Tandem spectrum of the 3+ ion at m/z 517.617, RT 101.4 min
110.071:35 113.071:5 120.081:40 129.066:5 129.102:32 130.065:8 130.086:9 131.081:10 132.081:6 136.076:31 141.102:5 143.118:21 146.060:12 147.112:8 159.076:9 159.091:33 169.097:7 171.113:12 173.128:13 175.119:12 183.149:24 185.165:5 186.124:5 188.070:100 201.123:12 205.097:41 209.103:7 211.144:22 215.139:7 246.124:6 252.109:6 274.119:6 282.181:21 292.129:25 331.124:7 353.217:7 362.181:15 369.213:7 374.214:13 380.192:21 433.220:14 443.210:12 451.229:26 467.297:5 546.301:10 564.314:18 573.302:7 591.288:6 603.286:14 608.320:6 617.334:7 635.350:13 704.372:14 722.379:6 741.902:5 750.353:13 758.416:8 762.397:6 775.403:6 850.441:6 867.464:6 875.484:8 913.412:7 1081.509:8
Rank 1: EIHALASAGKPLASW
Reliability: almost certain
PTMs: none | Elemental formula: C71H111N19O20 | Theoretical neutral mass: 1549.8253 Da | Bonds covered: 10 of 14 | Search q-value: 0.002 | Source protein: Peroxisomal acyl-coenzyme A oxidase 3 (Acox3, Q9EPL9) | Location: 399-413 | Taxon: Mus musculus | Measured neutral mass: 1549.829 Da | Termini: one end was not made by the enzyme | Order not fixed by the main ion series: E1-H3, P11-A13
Ion assignments:
mz,ion
205.097,y1+
292.129,y2+
573.302,y5+
758.416,y7+
380.192,b3+
451.229,b4+
564.314,b5+
635.350,b6+
722.379,b7+
850.441,b9+
274.119,y2-H2O+
362.181,b3-H2O+
433.220,b4-H2O+
546.301,b5-H2O+
617.334,b6-H2O+
704.372,b7-H2O+
775.403,b8-H2O+
215.139,a2+
282.181,int PLA
369.213,int PLAS
110.071,immonium H
159.091,immonium W

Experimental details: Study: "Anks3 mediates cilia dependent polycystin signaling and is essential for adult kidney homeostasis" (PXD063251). Derived from Mus musculus. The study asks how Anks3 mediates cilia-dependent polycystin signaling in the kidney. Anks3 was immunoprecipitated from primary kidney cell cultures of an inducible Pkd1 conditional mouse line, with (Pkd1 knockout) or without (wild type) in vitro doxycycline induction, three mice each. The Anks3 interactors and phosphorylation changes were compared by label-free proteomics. Sample details: strain: Pkd1 flox/flox; Pax8rtTA; TetOCre; material: primary kidney cell culture; extract: anti-Anks3 immunoprecipitate, 75 kDa gel band. The sample was digested using trypsin. Instrument | Q Exactive Plus.